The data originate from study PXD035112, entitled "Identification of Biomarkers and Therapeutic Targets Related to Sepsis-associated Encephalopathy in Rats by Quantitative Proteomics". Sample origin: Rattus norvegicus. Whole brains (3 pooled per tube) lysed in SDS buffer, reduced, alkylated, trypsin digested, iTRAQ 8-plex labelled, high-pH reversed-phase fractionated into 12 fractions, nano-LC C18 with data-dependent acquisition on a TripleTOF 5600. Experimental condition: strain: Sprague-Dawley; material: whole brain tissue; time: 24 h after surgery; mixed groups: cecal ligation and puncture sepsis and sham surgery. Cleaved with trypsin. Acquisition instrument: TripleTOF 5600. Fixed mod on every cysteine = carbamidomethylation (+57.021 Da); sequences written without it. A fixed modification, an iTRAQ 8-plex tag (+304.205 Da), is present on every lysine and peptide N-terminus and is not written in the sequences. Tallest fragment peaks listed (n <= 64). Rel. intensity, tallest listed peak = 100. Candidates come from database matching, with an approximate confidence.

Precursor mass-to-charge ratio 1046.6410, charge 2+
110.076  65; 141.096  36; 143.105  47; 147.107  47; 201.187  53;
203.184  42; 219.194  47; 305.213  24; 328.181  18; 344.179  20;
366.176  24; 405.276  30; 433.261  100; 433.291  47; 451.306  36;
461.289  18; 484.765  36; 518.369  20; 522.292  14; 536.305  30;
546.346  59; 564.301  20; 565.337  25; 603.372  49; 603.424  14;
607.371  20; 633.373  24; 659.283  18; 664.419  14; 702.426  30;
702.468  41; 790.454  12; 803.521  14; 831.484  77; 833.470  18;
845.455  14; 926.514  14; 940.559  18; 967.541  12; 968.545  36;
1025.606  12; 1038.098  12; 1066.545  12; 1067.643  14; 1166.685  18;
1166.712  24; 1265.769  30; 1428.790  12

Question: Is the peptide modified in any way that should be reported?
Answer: None.

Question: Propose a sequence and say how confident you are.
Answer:
1. QIGVEHVVVYVNK (confidence 99%)

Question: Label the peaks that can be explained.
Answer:
433.26,b1
831.48,b5
546.35,b2
603.37,b3
484.77,b6^2+
968.55,b6
702.43,b4
1265.77,b9
405.28,a1
366.18,internal VEH
633.37,b9^2+
518.37,a2
1166.69,b8
664.42,y3
1025.61,y6
1038.10,precursor-NH3^2+
1428.79,b10